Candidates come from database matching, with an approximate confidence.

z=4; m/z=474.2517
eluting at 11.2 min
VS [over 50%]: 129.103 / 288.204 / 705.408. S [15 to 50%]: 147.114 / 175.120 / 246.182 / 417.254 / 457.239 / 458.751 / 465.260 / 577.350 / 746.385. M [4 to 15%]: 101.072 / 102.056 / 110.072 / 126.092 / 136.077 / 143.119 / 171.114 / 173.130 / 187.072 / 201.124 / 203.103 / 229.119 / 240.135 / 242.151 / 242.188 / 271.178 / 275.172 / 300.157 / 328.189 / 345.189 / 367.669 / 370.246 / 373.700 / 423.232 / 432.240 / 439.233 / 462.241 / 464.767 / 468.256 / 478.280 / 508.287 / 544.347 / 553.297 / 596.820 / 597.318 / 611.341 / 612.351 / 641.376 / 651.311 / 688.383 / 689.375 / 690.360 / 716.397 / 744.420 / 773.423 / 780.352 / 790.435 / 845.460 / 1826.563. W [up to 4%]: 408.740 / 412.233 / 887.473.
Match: (-18.01)-EKPQEGEVVAVGPGKMEK [leaning]
Peak annotations: 101.072 Imm-Q, 102.056 Imm-E, 129.103 y1-H2O, 147.114 y1, 240.135 b2, 345.189 y6²⁺, 373.700 y7²⁺, 423.232 y8²⁺, 458.751 y9²⁺, 508.287 y10²⁺, 651.311 b6, 689.375 y6, 746.385 y7, 780.352 b7, 845.460 y8

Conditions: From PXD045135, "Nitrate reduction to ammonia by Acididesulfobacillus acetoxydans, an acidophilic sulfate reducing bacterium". The sample was taken from Acididesulfobacillus acetoxydans. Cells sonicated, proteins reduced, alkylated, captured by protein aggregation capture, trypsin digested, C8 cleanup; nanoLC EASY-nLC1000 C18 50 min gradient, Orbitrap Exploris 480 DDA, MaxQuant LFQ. Conditions of this sample: strain: DSM 29876; material: cells; medium: anoxic basal medium with glycerol and yeast extract; time: mid-exponential phase; treatment: nitrate as electron acceptor (20 mM nitrate). The enzyme used for digestion was trypsin. How were the spectra acquired? On Orbitrap Exploris 480, using HCD.